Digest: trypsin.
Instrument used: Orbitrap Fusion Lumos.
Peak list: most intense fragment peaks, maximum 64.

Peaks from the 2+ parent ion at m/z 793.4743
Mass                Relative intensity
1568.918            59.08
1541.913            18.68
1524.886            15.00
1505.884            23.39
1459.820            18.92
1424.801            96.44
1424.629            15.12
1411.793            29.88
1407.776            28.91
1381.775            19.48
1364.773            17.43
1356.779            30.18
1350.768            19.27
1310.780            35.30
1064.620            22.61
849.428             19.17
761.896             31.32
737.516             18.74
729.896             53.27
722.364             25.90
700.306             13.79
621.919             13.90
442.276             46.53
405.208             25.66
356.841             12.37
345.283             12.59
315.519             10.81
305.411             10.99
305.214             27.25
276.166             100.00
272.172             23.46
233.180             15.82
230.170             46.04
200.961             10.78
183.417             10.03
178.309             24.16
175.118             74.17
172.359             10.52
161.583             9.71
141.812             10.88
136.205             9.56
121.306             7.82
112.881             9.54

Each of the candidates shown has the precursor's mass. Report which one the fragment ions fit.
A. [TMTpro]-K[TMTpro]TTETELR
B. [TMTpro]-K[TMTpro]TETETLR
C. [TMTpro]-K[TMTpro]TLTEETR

Final answer: C, [TMTpro]-K[TMTpro]TLTEETR. Ion types: b and y; matched: 3 for A, 3 for B and 6 for C.

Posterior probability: 90%
Fragment matches:
  175.118 y_1
  276.166 y_2
  405.208 y_3
  849.428 y_7
  737.516 b_1
  1310.780 b_6
  305.214 cleaved tag